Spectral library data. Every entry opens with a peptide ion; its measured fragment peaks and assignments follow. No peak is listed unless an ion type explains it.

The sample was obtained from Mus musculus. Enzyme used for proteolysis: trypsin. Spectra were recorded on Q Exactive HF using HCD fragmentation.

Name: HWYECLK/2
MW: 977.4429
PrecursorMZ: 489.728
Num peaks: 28
102.0553 6 Imm-E
110.0716 100 Imm-H
129.1024 40 y1-H2O
130.0863 36 y1-NH3
136.0758 19 Imm-Y
147.1128 41 y1
159.0921 7 Imm-W
260.1969 9 y2
293.1132 4 int. YE
296.1508 28 a2
322.1558 7 int. WY-CO
324.1455 35 b2
350.1502 5 int. WY
363.2064 11 y3
396.1223 9 int. YEC
469.1977 6 b3-H2O
474.2412 3 y4-H2O
479.1918 4 int. WYE
481.2156 3 prec-NH3++
487.2084 7 b3
492.2497 8 y4
582.2018 4 int. WYEC
616.2542 10 b4
655.3113 22 y5
719.2607 18 b5
804.3456 4 a6
832.3430 3 b6
841.3911 23 y6
Confidence: near certain

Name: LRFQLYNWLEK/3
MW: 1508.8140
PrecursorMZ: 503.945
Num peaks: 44
101.0714 6 Imm-Q
102.0553 6 Imm-E
120.0810 30 Imm-F
129.1024 16 y1-H2O
130.0864 10 y1-NH3
136.0757 100 Imm-Y
147.1129 21 y1
159.0918 23 Imm-W
215.1395 4 int. LE-CO
243.1353 3 int. LE
253.1660 13 b2-NH3
258.1454 17 y2-H2O
270.1927 10 b2
272.1765 4 int. WL-CO
273.1339 8 int. NW-CO
273.1640 7 b4++
276.1576 13 y2
278.1146 10 int. YN
300.1712 3 int. WL
301.1298 15 int. NW
389.2382 24 y3
391.1985 3 int. LYN
414.2146 12 y9+++
417.2610 8 b3
432.2377 4 int. RFQ
464.1943 8 int. YNW
498.2677 3 prec-NH3+++
517.3262 12 a4
528.2881 3 b4-NH3
543.2523 3 int. NWLE
545.3204 63 b4
575.3188 18 y4
630.4113 30 a5
641.3746 7 b5-NH3
658.4029 47 b5
672.3369 10 y5-NH3
689.3617 30 y5
698.8699 4 y10++
793.4739 3 a6
821.4720 5 b6
835.4005 4 y6-NH3
852.4252 18 y6
935.5065 7 b7
965.5109 3 y7
Confidence: near certain

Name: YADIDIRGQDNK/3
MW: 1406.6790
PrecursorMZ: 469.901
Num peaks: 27
101.0714 6 Imm-Q
101.1076 2 Imm-K
129.1024 44 y1-H2O
130.0863 19 y1-NH3
136.0757 100 Imm-Y
147.1127 34 y1
187.0715 4 int. AD
201.1232 18 int. DI-CO
207.1127 28 a2
229.1179 5 int. DI
235.1072 9 b2
244.1281 5 y2-NH3
261.1557 19 y2
344.1446 3 int. DID
350.1351 5 b3
407.2107 2 y7-NH3++
415.7272 17 y7++
473.2429 5 y8++
521.2708 2 y9-NH3++
529.7820 6 y9++
578.7783 2 y10-NH3++
587.2964 15 y10++
622.8135 14 y11++
700.3363 2 y6-NH3
830.4477 2 y7
928.4492 4 y8-NH3
945.4774 5 y8
Confidence: near certain